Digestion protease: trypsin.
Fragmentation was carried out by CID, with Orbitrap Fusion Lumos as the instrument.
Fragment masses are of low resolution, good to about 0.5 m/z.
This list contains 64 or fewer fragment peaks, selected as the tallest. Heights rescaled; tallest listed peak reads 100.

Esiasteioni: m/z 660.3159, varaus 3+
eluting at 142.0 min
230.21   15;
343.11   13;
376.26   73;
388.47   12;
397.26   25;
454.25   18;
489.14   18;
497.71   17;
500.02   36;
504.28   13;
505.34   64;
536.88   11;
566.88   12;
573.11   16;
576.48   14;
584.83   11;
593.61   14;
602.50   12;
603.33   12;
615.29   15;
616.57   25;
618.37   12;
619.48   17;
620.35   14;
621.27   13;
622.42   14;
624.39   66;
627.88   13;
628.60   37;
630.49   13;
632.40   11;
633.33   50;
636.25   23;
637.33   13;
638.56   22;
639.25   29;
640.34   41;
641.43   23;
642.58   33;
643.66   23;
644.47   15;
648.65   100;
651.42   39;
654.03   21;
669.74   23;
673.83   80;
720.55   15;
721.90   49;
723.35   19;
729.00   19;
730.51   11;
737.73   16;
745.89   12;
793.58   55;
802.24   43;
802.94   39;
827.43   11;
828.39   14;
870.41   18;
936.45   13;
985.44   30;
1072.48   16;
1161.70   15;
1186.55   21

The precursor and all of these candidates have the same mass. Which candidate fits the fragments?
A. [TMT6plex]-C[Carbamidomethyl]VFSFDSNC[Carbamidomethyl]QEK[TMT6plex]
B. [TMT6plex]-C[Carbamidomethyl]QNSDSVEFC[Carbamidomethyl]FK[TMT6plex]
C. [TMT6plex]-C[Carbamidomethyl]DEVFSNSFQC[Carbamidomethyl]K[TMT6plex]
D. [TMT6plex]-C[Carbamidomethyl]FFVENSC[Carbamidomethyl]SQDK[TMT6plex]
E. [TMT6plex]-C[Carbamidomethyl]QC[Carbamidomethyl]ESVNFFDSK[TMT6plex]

A.

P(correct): 0.99
Interpreted peaks: y1 at 376.26, y2 at 505.34, y3 at 633.33, y4^2+ at 397.26, y5^2+ at 454.25, y6^2+ at 497.71, y8^2+ at 628.60, y10^2+ at 745.89, b3 at 636.25, b4 at 723.35, b5 at 870.41, b6 at 985.44, b7 at 1072.48, b7^2+ at 536.88, b8 at 1186.55, b9^2+ at 673.83, b10^2+ at 737.73, b11^2+ at 802.24, b3-18 at 618.37, b8-18^2+ at 584.83, b10-18^2+ at 729.00, y4 or b11-18^2+ at 793.58